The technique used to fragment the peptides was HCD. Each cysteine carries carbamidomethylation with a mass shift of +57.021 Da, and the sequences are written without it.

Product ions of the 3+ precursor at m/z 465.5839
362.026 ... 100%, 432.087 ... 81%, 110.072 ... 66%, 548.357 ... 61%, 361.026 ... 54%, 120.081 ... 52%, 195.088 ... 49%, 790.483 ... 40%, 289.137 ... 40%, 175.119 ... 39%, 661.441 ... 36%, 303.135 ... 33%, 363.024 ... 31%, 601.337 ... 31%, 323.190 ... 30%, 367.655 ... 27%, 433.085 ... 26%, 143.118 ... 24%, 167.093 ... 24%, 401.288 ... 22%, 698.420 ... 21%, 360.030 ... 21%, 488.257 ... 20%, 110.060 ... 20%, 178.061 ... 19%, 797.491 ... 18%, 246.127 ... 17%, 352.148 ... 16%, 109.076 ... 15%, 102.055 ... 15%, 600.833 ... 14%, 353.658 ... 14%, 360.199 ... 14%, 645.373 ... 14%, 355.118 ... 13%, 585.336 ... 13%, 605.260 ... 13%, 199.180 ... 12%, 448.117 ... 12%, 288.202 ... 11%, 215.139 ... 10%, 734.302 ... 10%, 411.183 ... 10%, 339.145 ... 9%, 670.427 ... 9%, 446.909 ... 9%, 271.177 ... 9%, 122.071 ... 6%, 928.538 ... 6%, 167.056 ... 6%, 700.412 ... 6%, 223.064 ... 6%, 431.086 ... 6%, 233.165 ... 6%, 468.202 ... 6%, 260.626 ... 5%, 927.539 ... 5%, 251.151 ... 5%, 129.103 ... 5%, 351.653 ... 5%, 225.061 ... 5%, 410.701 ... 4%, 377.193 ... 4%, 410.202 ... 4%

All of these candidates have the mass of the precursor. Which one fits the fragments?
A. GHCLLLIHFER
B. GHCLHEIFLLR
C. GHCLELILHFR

The answer is GHCLHEIFLLR, option B.

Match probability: 0.99
Annotated peaks: imm. H at 110.072, y4 at 548.357, imm. F at 120.081, b2 at 195.088, y6 at 790.483, y1 at 175.119, y5 at 661.441, b5^2 at 303.135, b6^2 at 367.655, a2 at 167.093, y3 at 401.288, b3^2 at 178.061, imm. E at 102.055, y9^2 at 600.833, b3 at 355.118, b5 at 605.260, y2 at 288.202, b6 at 734.302, int. HCL at 411.183, y2-NH3 at 271.177, y7 iso1 at 928.538, b4 at 468.202, y7 at 927.539, int. LH at 251.151